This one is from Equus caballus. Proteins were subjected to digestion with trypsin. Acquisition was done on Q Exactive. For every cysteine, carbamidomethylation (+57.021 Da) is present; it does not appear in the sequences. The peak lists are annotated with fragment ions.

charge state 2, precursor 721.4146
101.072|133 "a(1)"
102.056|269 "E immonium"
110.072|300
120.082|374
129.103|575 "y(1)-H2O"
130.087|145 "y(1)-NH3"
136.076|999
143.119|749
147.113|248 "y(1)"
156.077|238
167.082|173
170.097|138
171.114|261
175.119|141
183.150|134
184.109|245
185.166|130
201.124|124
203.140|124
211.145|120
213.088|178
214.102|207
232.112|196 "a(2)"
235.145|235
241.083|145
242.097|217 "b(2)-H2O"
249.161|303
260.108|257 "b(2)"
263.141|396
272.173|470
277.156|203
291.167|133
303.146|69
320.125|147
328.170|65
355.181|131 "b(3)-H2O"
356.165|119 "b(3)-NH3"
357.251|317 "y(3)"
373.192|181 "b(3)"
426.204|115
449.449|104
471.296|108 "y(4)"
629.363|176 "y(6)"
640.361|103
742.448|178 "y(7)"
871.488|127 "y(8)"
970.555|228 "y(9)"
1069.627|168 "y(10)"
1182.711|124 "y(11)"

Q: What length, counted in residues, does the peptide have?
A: Number of residues: 13.

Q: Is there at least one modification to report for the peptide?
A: No, nothing to report.

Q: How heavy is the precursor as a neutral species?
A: The neutral mass is 1440.815 Da, from (m/z − 1.00728) × 2.

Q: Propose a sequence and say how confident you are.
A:
* QMIVVELGTNPLK [secure, 99%]

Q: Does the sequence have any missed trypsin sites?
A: No missed sites.

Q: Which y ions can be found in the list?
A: y1, y3, y4, y6, y7, y8, y9, y10 and y11.